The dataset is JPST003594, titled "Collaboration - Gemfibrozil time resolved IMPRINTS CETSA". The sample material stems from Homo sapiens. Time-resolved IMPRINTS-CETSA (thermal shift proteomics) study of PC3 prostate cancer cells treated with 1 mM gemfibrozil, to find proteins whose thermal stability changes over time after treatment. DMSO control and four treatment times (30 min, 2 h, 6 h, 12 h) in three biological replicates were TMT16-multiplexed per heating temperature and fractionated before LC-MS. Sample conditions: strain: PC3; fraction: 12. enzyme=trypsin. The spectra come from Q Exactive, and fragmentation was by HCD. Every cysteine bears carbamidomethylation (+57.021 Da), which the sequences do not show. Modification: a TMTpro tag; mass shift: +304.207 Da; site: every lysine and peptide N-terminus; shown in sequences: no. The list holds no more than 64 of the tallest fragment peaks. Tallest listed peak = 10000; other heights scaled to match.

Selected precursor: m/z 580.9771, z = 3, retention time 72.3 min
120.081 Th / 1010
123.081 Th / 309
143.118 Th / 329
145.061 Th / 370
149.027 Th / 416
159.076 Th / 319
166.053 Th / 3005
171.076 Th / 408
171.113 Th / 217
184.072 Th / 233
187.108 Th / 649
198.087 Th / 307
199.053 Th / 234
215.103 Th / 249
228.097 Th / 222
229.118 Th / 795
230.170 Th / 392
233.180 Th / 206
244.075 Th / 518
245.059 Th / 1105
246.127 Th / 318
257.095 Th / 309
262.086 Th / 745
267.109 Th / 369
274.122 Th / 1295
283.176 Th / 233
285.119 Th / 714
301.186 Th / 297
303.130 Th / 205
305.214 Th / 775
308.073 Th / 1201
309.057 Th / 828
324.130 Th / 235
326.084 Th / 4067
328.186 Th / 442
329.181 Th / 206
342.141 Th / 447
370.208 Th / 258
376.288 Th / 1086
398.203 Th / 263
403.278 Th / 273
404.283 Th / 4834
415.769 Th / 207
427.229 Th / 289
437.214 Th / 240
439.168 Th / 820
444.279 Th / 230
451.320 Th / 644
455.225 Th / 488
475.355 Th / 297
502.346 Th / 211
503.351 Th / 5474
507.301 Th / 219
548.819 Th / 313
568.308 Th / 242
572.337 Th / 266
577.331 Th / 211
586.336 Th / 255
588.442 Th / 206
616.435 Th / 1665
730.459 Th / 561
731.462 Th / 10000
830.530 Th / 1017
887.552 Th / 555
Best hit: VVLDVGSGTGILCM[Oxidation]
Probability correct: 0.99
Formula: C68[13C]7H130N16[15N]2O24S2
Monoisotopic mass: 1739.9122 Da
Mass error: -1.6 ppm
Intensity explained: 75%
Bond coverage: 9 of 13
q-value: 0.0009
Protein match: Protein arginine N-methyltransferase 1 (PRMT1, Q99873)
Measured neutral mass: 1739.909 Da
Cleavage: one end was not made by the enzyme
Ion assignments:
120.081 Th / 1010 [n/a]
123.081 Th / 309 [n/a]
143.118 Th / 329 [int(GI-CO)]
145.061 Th / 370 [int(GS)]
149.027 Th / 416 [n/a]
159.076 Th / 319 [int(GT)]
166.053 Th / 3005 [y1]
171.076 Th / 408 [n/a]
171.113 Th / 217 [int(GI)]
184.072 Th / 233 [n/a]
187.108 Th / 649 [int(DV-CO)]
198.087 Th / 307 [n/a]
199.053 Th / 234 [n/a]
215.103 Th / 249 [int(DV)]
228.097 Th / 222 [n/a]
229.118 Th / 795 [int(LD)]
230.170 Th / 392 [n/a]
233.180 Th / 206 [n/a]
244.075 Th / 518 [n/a]
245.059 Th / 1105 [n/a]
246.127 Th / 318 [int(LC-CO)]
257.095 Th / 309 [n/a]
262.086 Th / 745 [y2-CH4SO]
267.109 Th / 369 [n/a]
274.122 Th / 1295 [int(LC)]
283.176 Th / 233 [n/a]
285.119 Th / 714 [n/a]
301.186 Th / 297 [n/a]
303.130 Th / 205 [int(GSGT)]
305.214 Th / 775 [intact tag]
308.073 Th / 1201 [y2-H2O]
309.057 Th / 828 [n/a]
324.130 Th / 235 [n/a]
326.084 Th / 4067 [y2]
328.186 Th / 442 [int(VLD)]
329.181 Th / 206 [int(GTGI)]
342.141 Th / 447 [n/a]
370.208 Th / 258 [n/a]
376.288 Th / 1086 [a1]
398.203 Th / 263 [n/a]
403.278 Th / 273 [n/a]
404.283 Th / 4834 [b1]
415.769 Th / 207 [n/a]
427.229 Th / 289 [n/a]
437.214 Th / 240 [n/a]
439.168 Th / 820 [y3]
444.279 Th / 230 [n/a]
451.320 Th / 644 [n/a]
455.225 Th / 488 [n/a]
475.355 Th / 297 [a2]
502.346 Th / 211 [n/a]
503.351 Th / 5474 [b2]
507.301 Th / 219 [n/a]
548.819 Th / 313 [n/a]
568.308 Th / 242 [n/a]
572.337 Th / 266 [n/a]
577.331 Th / 211 [n/a]
586.336 Th / 255 [n/a]
588.442 Th / 206 [a3]
616.435 Th / 1665 [b3]
730.459 Th / 561 [n/a]
731.462 Th / 10000 [b4]
830.530 Th / 1017 [b5]
887.552 Th / 555 [b6]